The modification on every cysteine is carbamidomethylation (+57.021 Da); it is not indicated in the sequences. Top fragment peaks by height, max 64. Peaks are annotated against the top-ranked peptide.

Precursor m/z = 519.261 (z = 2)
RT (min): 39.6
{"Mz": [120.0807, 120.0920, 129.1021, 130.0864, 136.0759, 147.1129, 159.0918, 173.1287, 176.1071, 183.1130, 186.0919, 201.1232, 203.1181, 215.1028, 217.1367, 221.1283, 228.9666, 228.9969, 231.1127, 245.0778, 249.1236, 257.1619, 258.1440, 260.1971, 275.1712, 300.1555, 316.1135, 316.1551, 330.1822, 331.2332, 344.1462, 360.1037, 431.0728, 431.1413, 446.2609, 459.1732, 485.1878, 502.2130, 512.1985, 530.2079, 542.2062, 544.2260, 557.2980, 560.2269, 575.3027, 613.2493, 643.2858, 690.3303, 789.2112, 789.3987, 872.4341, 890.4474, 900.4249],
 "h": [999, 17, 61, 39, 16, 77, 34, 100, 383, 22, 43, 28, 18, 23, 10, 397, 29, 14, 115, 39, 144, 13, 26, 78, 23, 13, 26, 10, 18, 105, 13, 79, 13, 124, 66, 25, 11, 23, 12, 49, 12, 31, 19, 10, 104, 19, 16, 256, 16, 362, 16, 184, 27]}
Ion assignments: F immonium = 120.08, a2 = 221.13, y7 = 789.40, y6 = 690.33, y8 = 890.45, b2 = 249.12, int DEDA = 431.14, b2-H2O = 231.11, y3 = 331.23, y5 = 575.30, int TV-CO = 173.13, int DED = 360.10, y2 = 260.20, y1 = 147.11, y4 = 446.26, y1-H2O = 129.10, int DE = 245.08, y1-NH3 = 130.09, int TV = 201.12, int EDA = 316.11, int VDED = 459.17, int VD = 215.10, int TV-H2O = 183.11, y5-H2O = 557.30, b3-H2O = 330.18, y8-H2O = 872.43, int VDE = 344.15, int DAL = 300.16
Call: FTVDEDALK
Assignment confidence: 99%
Matched intensity: 80%

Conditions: Sample conditions: organism: Metallosphaera javensis; material: whole cells; treatment: none (host monoculture). Enzyme used for proteolysis: trypsin. The peptide ions were fragmented by HCD; the mass spectrometer was Orbitrap Exploris 480.